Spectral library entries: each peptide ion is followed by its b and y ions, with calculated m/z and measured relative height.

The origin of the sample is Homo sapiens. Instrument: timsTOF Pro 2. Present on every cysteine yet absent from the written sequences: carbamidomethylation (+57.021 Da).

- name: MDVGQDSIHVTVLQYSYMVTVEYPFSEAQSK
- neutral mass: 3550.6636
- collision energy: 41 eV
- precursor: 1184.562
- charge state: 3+
m/z: 1659.770 Int.: 12 [b29++]; m/z: 1615.767 Int.: 15 [y14]; m/z: 1595.741 Int.: 32 [b28++]; m/z: 1560.222 Int.: 93 [b27++];
m/z: 1484.727 Int.: 65 [y13]; m/z: 1453.718 Int.: 27 [y25++]; m/z: 1395.694 Int.: 55 [b13]; m/z: 1385.658 Int.: 59 [y12];
m/z: 1353.660 Int.: 43 [y23++]; m/z: 1330.125 Int.: 62 [b23++]; m/z: 1284.611 Int.: 60 [y11]; m/z: 1248.593 Int.: 100 [b22++];
m/z: 1185.542 Int.: 80 [y10]; m/z: 1185.072 Int.: 27 [y20++]; m/z: 1184.072 Int.: 48 [b21++]; m/z: 1135.538 Int.: 37 [y19++];
m/z: 1134.537 Int.: 38 [b20++]; m/z: 1084.014 Int.: 67 [b19++]; m/z: 1056.500 Int.: 95 [y9]; m/z: 1034.479 Int.: 38 [b18++];
m/z: 968.959 Int.: 52 [b17++]; m/z: 893.436 Int.: 85 [y8]; m/z: 887.427 Int.: 94 [b16++]; m/z: 843.911 Int.: 63 [b15++];
m/z: 796.384 Int.: 33 [y7]; m/z: 762.380 Int.: 52 [b14++]; m/z: 693.333 Int.: 48 [y12++]; m/z: 649.315 Int.: 12 [y6];
m/z: 593.275 Int.: 27 [y10++]; m/z: 592.274 Int.: 78 [b11++]; m/z: 447.222 Int.: 89 [y8++]; m/z: 433.241 Int.: 12 [y4];
m/z: 362.203 Int.: 50 [y3]

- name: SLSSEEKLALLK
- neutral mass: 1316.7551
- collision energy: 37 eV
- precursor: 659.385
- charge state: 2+
m/z: 1171.657 Int.: 32 [b11]; m/z: 1117.646 Int.: 43 [y10]; m/z: 1058.573 Int.: 99 [b10]; m/z: 1030.614 Int.: 15 [y9];
m/z: 945.489 Int.: 29 [b9]; m/z: 943.582 Int.: 28 [y8]; m/z: 874.452 Int.: 47 [b8]; m/z: 814.540 Int.: 14 [y7];
m/z: 685.497 Int.: 14 [y6]; m/z: 557.402 Int.: 100 [y5]; m/z: 444.318 Int.: 64 [y4]; m/z: 288.155 Int.: 96 [b3]

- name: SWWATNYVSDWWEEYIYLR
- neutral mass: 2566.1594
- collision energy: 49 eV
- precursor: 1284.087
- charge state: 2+
m/z: 1658.785 Int.: 18 [y12]; m/z: 1472.684 Int.: 14 [y10]; m/z: 1357.658 Int.: 32 [y9]; m/z: 1171.578 Int.: 49 [y8];
m/z: 1008.457 Int.: 15 [b8]; m/z: 909.389 Int.: 64 [b7]; m/z: 856.456 Int.: 14 [y6]; m/z: 727.414 Int.: 16 [y5];
m/z: 564.350 Int.: 55 [y4]; m/z: 531.235 Int.: 100 [b4]; m/z: 460.198 Int.: 64 [b3]; m/z: 451.266 Int.: 51 [y3]

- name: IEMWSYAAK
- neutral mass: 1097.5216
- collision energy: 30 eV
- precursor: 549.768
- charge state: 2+
m/z: 985.445 Int.: 13 [y8]; m/z: 856.402 Int.: 80 [y7]; m/z: 725.362 Int.: 100 [y6]; m/z: 539.282 Int.: 72 [y5];
m/z: 289.187 Int.: 32 [y3]

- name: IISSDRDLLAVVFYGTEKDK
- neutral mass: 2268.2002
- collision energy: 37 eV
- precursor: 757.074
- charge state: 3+
m/z: 1597.847 Int.: 11 [y14]; m/z: 1429.805 Int.: 26 [b13]; m/z: 1369.736 Int.: 11 [y12]; m/z: 1282.737 Int.: 24 [b12];
m/z: 1256.652 Int.: 10 [y11]; m/z: 1185.615 Int.: 27 [y10]; m/z: 1183.668 Int.: 50 [b11]; m/z: 1086.547 Int.: 23 [y9];
m/z: 1084.600 Int.: 43 [b10]; m/z: 1078.565 Int.: 69 [y19++]; m/z: 1022.023 Int.: 43 [y18++]; m/z: 1013.563 Int.: 49 [b9];
m/z: 1004.541 Int.: 10 [b18++]; m/z: 987.478 Int.: 97 [y8]; m/z: 900.479 Int.: 48 [b8]; m/z: 877.478 Int.: 14 [y15++];
m/z: 840.410 Int.: 57 [y7]; m/z: 787.394 Int.: 33 [b7]; m/z: 677.346 Int.: 100 [y6]; m/z: 641.872 Int.: 28 [b12++];
m/z: 628.830 Int.: 55 [y11++]; m/z: 620.325 Int.: 21 [y5]; m/z: 593.311 Int.: 47 [y10++]; m/z: 592.338 Int.: 75 [b11++];
m/z: 543.777 Int.: 24 [y9++]; m/z: 542.803 Int.: 42 [b10++]; m/z: 519.277 Int.: 78 [y4]; m/z: 507.285 Int.: 57 [b9++];
m/z: 494.243 Int.: 58 [y8++]; m/z: 450.743 Int.: 37 [b8++]; m/z: 420.709 Int.: 24 [y7++]; m/z: 401.239 Int.: 39 [b4];
m/z: 390.235 Int.: 30 [y3]; m/z: 314.207 Int.: 46 [b3]; m/z: 262.140 Int.: 50 [y2]